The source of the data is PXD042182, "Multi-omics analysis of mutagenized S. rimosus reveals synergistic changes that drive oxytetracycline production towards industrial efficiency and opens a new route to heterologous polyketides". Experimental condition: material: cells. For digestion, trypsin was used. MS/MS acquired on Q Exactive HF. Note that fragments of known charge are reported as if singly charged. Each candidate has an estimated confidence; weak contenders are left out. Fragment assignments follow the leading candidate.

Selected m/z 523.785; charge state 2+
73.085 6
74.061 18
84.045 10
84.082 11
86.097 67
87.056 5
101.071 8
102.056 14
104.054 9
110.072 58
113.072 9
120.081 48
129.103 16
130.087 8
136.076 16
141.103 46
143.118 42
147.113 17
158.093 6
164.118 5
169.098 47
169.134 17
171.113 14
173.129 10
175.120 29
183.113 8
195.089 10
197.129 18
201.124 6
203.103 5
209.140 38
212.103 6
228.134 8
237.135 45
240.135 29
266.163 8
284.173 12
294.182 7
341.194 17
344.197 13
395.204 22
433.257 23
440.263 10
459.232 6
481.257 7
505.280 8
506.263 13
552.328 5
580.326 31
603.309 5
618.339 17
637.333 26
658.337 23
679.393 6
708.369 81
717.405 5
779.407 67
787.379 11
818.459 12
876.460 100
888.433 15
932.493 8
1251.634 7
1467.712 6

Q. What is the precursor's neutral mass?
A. First m/z − 1.00728, then × 2: 1045.555 Da.

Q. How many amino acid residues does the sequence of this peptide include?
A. Peptide length = 10 residues.

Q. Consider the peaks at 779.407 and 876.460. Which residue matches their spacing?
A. The spacing of 97.053 matches proline (P), whose residue mass is 97.053.

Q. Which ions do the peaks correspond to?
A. [(84.05, "Imm-E-H2O"), (86.10, "Imm-L/I"), (102.06, "Imm-E"), (136.08, "Imm-Y"), (143.12, "a2"), (158.09, "y1-NH3"), (171.11, "b2"), (175.12, "y1"), (240.14, "internal PAA"), (395.20, "y3"), (637.33, "y5"), (708.37, "y6"), (779.41, "y7"), (876.46, "y8")]

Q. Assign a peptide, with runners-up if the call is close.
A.
1. AVPAALEGYR (99%)

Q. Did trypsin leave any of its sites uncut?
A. None were missed.

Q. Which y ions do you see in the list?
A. y1, y3, y5, y6, y7 and y8.

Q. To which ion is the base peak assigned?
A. Ion y8 is the peak at m/z 876.460: the last 8 residues (PAALEGYR), charge 1+.

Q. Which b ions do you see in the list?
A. b2.